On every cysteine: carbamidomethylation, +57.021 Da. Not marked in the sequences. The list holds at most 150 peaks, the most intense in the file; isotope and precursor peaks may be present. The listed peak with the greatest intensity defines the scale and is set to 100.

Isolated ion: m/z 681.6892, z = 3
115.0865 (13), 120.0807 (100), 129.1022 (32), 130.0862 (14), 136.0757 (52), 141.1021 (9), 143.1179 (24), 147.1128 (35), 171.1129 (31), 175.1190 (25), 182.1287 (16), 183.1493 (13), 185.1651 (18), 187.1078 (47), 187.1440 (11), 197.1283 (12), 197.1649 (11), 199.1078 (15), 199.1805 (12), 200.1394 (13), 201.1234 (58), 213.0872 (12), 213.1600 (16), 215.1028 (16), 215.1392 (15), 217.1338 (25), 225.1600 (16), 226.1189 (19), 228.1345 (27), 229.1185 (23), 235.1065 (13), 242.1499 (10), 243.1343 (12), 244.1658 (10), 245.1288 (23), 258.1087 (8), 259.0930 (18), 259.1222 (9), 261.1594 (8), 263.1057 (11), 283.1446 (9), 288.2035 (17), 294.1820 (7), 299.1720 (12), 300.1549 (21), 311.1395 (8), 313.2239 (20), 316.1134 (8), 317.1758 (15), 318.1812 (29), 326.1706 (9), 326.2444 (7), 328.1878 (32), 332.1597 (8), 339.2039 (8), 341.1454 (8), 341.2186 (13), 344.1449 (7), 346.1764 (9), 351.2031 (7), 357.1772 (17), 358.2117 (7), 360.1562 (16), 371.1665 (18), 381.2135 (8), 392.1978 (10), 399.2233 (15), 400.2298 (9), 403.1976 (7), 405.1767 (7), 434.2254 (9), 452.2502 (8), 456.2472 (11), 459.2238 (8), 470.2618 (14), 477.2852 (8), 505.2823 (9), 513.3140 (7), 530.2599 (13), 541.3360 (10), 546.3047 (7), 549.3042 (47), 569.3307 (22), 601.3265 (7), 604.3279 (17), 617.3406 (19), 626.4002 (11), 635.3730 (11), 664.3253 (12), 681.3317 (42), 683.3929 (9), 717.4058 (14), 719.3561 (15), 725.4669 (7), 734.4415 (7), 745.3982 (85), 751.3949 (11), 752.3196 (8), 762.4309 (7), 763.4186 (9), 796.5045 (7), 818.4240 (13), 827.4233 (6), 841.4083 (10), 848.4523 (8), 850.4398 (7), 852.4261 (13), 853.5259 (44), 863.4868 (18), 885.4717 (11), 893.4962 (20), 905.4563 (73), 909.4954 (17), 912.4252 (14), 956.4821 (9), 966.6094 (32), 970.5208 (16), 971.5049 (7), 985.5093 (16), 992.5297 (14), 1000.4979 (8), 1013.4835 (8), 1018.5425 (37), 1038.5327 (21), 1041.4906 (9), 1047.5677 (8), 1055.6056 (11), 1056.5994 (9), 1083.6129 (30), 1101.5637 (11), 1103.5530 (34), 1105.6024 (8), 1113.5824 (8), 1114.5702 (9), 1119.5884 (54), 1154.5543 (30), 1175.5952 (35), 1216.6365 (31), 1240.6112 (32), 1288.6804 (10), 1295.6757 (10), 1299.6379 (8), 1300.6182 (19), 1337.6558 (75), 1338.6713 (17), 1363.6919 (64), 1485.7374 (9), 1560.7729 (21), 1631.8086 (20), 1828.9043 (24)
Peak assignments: y(1) 147.1128 | y(3) 381.2135 | y(4) 452.2502 | y(5) 549.3042 | y(6) 664.3253 | y(8) 848.4523 | y(9) 985.5093 | y(12) 1300.6182 | y(14) 1560.7729 | y(15) 1631.8086 | b(2) 171.1129 | b(3) 228.1345 | b(4) 341.2186 | y(1)-H2O 129.1022 | y(1)-NH3 130.0862 | y(2)-NH3 201.1234 | y(19)-H2O^2 956.4821 | a(2) 143.1179 | a(3) 200.1394 | a(4) 313.2239 | int GIA 242.1499 | int GGIA 299.1720 | int IDA 300.1549 | int DAE 316.1134 | int LDP 326.1706 | int PAY 332.1597 | int PAYA 403.1976 | F immonium 120.0807 | Y immonium 136.0757
Candidate: LGGIAAFIDAEHALDPAYAK
Probability: 0.99
Modified residues: none
Elemental formula: C94H143N23O28
Calculated monoisotopic mass: 2042.0473 Da
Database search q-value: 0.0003
Further peaks fit a co-eluting peptide: EELEEVVEFLK, charge 2, m/z 682.35; its peaks: b(2) 259.0930 | y(5) 635.3730 | y(6) 734.4415 | y(7) 863.4868 | y(8) 992.5297

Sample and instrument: Proteins were cut into peptides with trypsin. Mass spectrometer: Orbitrap Exploris 480.